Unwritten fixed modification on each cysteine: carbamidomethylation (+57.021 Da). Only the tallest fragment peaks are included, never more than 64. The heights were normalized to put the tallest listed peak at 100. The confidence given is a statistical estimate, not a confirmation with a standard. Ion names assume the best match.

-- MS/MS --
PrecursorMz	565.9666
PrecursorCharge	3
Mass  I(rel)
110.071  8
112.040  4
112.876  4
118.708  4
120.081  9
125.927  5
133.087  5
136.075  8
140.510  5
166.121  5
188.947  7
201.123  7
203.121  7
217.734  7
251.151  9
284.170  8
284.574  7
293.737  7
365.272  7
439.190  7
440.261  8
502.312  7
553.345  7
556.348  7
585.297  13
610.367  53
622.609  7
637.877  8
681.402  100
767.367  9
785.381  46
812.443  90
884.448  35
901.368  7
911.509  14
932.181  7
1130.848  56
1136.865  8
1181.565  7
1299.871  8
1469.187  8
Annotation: 284.170 [y2 +EK[Label:13C(6)15N(2)]]; 440.261 [y4 +GV]; 553.345 [y5 +L]; 610.367 [y6 +G]; 681.402 [y7 +A]; 812.443 [y8 +M]; 911.509 [y9 +V]; 585.297 [b7]; 785.381 [b9 +AE]; 884.448 [b10 +V]; 767.367 [b9-H2O]
Plausible peptides:
1. SGAAQGLAEVMAGLGVEK[Label:13C(6)15N(2)] 0.90
Mods: a heavy SILAC label on K18 | Elemental formula: C65[13C]6H122N18[15N]2O25S | Calculated mass: 1694.8753 Da | Precursor mass error: +1.6 ppm | Intensity explained: 60% | Bond coverage: 8 of 17 | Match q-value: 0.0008 | Protein match: Stalled ribosome sensor GCN1 (GCN1, Q92616) | Taxon: Homo sapiens | Stretches of unproven order: S1-L7, A8-E9, G15-V16, E17-K18

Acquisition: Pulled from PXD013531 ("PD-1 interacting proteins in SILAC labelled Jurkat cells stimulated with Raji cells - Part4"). The biological source of the sample is Homo sapiens. The study identifies proteins that interact with PD-1 in Jurkat T cells expressing Twin-Strep-tagged PD-1 after contact with SILAC heavy-labelled Raji B cells, expressing or lacking PD-L1, that present the superantigen SEE. Cells were analysed before stimulation and after 2 min of stimulation, in three independent replicates. Experimental condition: strain: Jurkat T cells with heavy-labelled Raji B cells; material: PD-1-OST affinity-purified complexes from cell lysate; extract: Strep-Tactin affinity purification. The protein sample was treated with trypsin for digestion. The experiment used Orbitrap Fusion Lumos as its mass spectrometer. Fragment m/z values are singly charged equivalents where a charge could be assigned, and as recorded otherwise.